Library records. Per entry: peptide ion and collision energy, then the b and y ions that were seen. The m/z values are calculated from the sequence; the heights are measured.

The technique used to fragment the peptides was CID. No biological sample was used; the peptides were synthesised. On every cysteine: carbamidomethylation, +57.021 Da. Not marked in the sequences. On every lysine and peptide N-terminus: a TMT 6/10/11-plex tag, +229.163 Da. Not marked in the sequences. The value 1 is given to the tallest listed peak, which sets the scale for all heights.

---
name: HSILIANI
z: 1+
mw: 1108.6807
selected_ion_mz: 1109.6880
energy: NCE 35
MZ: [367.229,454.261,567.345,680.429,793.513,864.550,978.593]
rel: [0.05,0.11,0.31,0.82,1.00,0.74,0.74]
ion: ["b1","b2","b3","b4","b5","b6","b7"]

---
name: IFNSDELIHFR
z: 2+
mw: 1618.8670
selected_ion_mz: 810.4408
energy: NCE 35
MZ: [322.187,343.254,459.246,490.323,508.762,565.783,572.330,604.366,639.317,649.851,685.414,691.398,723.385,814.457,929.484,935.467,1016.516,1048.551,1130.559,1161.635,1277.627,1298.694,1445.763]
rel: [0.08,0.38,0.22,0.30,0.02,0.02,0.21,0.27,0.03,0.33,0.57,0.19,0.13,0.32,0.10,0.60,0.25,0.46,0.36,0.63,1.00,0.16,0.17]
ion: ["y2","b1","y3","b2","y8++","y9++","y4","b3","y10++","b9++","y5","b4","b10++","y6","y7","b6","y8","b7","y9","b8","y10","b9","b10"]

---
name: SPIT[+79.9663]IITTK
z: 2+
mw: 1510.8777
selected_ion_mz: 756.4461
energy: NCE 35
MZ: [317.202,376.276,414.255,477.323,527.339,549.822,578.371,598.349,691.455,804.539,821.437,934.521,985.553,1098.637,1136.617,1195.690]
rel: [0.37,0.27,0.04,0.21,0.18,0.21,0.52,0.04,0.72,1.00,0.04,0.22,0.04,0.23,0.02,0.27]
ion: ["b1","y1","b2","y2","b3","y7++","y3","y8++","y4","y5","b5","b6","y6","y7","b8","y8"]

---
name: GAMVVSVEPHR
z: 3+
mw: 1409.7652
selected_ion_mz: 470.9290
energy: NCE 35
MZ: [175.119,312.178,319.174,358.229,362.690,409.231,412.225,489.269,527.279,538.273,562.798,588.338,618.834,637.342,687.406,724.374,774.438,823.442,922.510,1002.549]
rel: [0.04,0.02,0.03,0.07,0.40,0.23,0.62,1.00,0.13,0.18,0.03,0.86,0.05,0.07,0.14,0.52,0.03,0.09,0.02,0.01]
ion: ["y1","y2","y5++","b2","y6++","y3","y7++","b3","y9++","y4","y10++","b4","b10++","y5","b5","y6","b6","y7","y8","b8"]

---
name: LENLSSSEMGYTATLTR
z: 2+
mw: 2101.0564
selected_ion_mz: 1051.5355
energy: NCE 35
MZ: [343.254,389.251,441.738,472.297,490.298,507.258,561.336,586.340,615.295,658.811,662.383,699.424,758.869,786.456,815.891,825.446,873.488,880.412,882.468,960.520,1013.508,1089.562,1142.551,1220.603,1229.583,1277.625,1316.615,1403.647,1440.688,1516.731,1541.735,1612.773,1630.774,1713.820,1759.817,1826.904,1927.952]
rel: [0.12,0.07,0.01,0.53,0.11,0.01,0.10,0.56,0.03,0.03,0.18,0.62,0.08,0.40,0.10,0.24,0.27,0.06,0.45,0.18,0.60,0.51,0.19,0.41,0.41,0.20,0.57,1.00,0.19,0.43,0.07,0.06,0.39,0.10,0.25,0.01,0.07]
ion: ["b1","y3","y8++","b2","y4","y9++","y5","b3","y11++","y12++","y6","b4","y14++","b5","y15++","y7","b6","y16++","y8","b7","y9","b8","y10","b9","y11","b10","y12","y13","b11","y14","b12","b13","y15","b14","y16","b15","b16"]

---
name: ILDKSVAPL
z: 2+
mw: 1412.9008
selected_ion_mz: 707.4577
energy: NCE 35
MZ: [229.155,343.254,456.338,464.815,508.331,557.865,571.365,593.384,641.910,843.550,958.577,1015.655,1071.661,1114.724,1185.761]
rel: [0.03,0.05,0.02,0.03,0.10,0.24,0.18,1.00,0.19,0.13,0.03,0.01,0.06,0.04,0.07]
ion: ["y2","b1","b2","b4++","b5++","b6++","b3","b7++","b8++","y6","y7","b5","y8","b6","b7"]

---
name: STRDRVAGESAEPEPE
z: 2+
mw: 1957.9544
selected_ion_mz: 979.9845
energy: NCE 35
MZ: [317.202,471.209,536.807,574.351,600.251,601.328,635.799,644.844,671.288,680.363,689.378,744.884,758.320,771.363,793.410,821.887,845.479,857.932,887.363,906.458,944.547,1015.585,1072.606,1201.649,1270.591,1359.718,1385.618,1488.760]
rel: [0.01,0.05,0.02,0.04,0.02,0.18,0.04,0.03,0.09,0.11,0.27,0.81,0.02,0.02,0.06,0.03,0.03,1.00,0.01,0.14,0.06,0.01,0.02,0.05,0.31,0.02,0.04,0.02]
ion: ["b1","y4","b8++","b3","y5","b9++","y12++","b10++","y6","b11++","b4","b12++","y7","y14++","b13++","y15++","b5","b14++","y8","b15++","b6","b7","b8","b9","y12","b11","y13","b12"]

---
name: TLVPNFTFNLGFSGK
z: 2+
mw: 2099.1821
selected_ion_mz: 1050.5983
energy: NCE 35
MZ: [331.218,376.276,433.297,444.302,520.329,543.370,667.398,724.419,754.466,779.417,828.951,837.503,901.534,951.546,1002.582,1098.615,1149.651,1199.662,1263.693,1346.731,1376.778,1433.799,1460.774,1557.826,1580.867,1656.895,1724.921,1769.979]
rel: [0.07,0.03,0.04,0.28,0.06,0.61,0.05,0.18,0.03,0.05,0.03,0.08,0.06,0.09,0.08,0.10,0.03,0.10,0.05,0.05,0.06,0.02,0.03,1.00,0.02,0.05,0.01,0.03]
ion: ["b1","y1","y2","b2","y3","b3","y4","y5","b5","y12++","y13++","y6","b6","y7","b7","y8","b8","y9","b9","y10","b10","b11","y11","y12","b12","y13","b14","y14"]

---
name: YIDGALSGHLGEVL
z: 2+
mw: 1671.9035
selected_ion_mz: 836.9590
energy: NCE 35
MZ: [393.234,506.318,530.318,572.303,584.304,621.345,628.845,640.846,657.356,667.377,678.366,721.878,724.399,749.403,771.412,811.431,862.487,924.515,949.519,1006.541,1052.573,1143.600,1167.600,1256.684]
rel: [0.01,0.02,0.01,0.19,0.01,0.14,0.20,0.01,0.12,0.04,0.04,1.00,0.04,0.08,1.00,0.04,0.06,0.01,0.04,0.08,0.07,0.07,0.01,0.01]
ion: ["b1","b2","y5","b9++","y12++","b3","b10++","y13++","b11++","y6","b4","b12++","y7","b5","b13++","y8","b6","y9","b7","b8","y11","b9","y12","b10"]